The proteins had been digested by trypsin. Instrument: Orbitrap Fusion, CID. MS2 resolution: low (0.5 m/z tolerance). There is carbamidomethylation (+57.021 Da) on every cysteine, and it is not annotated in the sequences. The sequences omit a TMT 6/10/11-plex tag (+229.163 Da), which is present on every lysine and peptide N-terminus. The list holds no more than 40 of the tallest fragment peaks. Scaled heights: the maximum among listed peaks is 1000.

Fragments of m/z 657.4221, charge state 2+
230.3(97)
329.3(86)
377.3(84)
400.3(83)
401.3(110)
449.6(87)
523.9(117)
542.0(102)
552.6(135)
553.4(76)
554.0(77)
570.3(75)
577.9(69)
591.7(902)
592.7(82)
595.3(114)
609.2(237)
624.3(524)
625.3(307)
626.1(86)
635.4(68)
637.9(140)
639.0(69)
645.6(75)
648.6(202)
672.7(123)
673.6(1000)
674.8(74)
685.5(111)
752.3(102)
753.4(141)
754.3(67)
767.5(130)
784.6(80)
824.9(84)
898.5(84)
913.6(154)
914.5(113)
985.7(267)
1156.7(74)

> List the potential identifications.
VAATLVELLR
Confidence: 98%

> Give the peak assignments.
| m/z | ion |
|---|---|
| 329.3 | b1 |
| 400.3 | b2 |
| 401.3 | y3 |
| 648.6 | precursor-H2O²⁺ |
| 685.5 | b5 |
| 784.6 | b6 |
| 913.6 | b7 |
| 985.7 | y9 |